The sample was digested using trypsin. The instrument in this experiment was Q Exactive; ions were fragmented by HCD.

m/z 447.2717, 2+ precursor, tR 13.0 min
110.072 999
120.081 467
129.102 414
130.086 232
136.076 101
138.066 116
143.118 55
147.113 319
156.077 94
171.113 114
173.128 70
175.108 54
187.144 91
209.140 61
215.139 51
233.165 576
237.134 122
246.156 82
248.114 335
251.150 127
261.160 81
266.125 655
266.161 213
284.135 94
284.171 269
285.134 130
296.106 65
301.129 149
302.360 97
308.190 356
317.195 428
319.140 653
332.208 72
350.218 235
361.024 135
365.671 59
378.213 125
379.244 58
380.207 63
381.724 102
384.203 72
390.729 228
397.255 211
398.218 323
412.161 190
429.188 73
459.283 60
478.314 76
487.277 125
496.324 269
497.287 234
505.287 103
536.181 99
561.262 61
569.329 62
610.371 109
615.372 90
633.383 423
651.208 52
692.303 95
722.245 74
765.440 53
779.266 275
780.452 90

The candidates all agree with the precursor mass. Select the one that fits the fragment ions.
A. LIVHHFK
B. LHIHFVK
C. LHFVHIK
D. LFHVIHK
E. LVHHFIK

LFHVIHK, listed as D. The number of matched b and y ions is 3 for A, 4 for B, 8 for C, 12 for D and 5 for E.

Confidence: high
Labelled peaks:
mz,ion
147.11,y1
284.17,y2
397.26,y3
496.32,y4
633.38,y5
317.20,y5++
780.45,y6
390.73,y6++
261.16,b2
398.22,b3
497.29,b4
610.37,b5
129.10,y1-H2O
130.09,y1-NH3
266.16,y2-H2O
379.24,y3-H2O
478.31,y4-H2O
380.21,b3-H2O
233.17,a2
209.14,HV-CO internal
237.13,HV internal
251.15,IH internal
285.13,FH internal
350.22,HVI internal
384.20,FHV internal
487.28,HVIH internal
110.07,immonium H
120.08,immonium F